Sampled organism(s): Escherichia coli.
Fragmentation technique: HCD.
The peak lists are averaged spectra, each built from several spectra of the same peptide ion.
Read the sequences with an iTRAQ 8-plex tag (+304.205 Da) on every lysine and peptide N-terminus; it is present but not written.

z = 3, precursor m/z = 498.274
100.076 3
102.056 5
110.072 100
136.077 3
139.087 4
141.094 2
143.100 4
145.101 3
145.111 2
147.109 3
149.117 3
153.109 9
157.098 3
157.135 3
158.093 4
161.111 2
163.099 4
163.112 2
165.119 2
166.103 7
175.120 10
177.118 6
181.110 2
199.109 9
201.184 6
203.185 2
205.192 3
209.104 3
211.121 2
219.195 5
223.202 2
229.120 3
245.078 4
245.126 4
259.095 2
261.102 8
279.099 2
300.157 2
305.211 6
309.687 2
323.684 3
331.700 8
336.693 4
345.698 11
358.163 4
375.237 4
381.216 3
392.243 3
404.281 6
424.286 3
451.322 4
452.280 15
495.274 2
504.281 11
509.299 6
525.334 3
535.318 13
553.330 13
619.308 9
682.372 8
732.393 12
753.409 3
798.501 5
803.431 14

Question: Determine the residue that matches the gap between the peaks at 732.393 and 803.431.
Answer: The gap amounts to 71.038; the matching residue is alanine (A) at residue mass 71.037.

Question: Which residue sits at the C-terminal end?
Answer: R, arginine.

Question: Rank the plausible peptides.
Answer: FTHALDELSR (confidence 99%)

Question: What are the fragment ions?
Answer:
102.056  immonium E
110.072  immonium H
158.093  y1-NH3
175.120  y1
181.110  internal-HA-CO
209.104  internal-HA
229.120  internal-LD
245.078  internal-DE
245.126  y2-NH3
300.157  internal-ALD
305.211  tag ion
336.693  b3-H2O²⁺
345.698  b3²⁺
358.163  internal-LDE
375.237  y3
381.216  b4²⁺
424.286  a1
452.280  b1
495.274  b6²⁺
504.281  y4
525.334  a2
535.318  b2-H2O
553.330  b2
619.308  y5
732.393  y6
803.431  y7

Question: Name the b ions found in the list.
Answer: b1, b2, b3, b4 and b6.

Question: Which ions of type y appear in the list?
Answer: y1, y3, y4, y5, y6 and y7.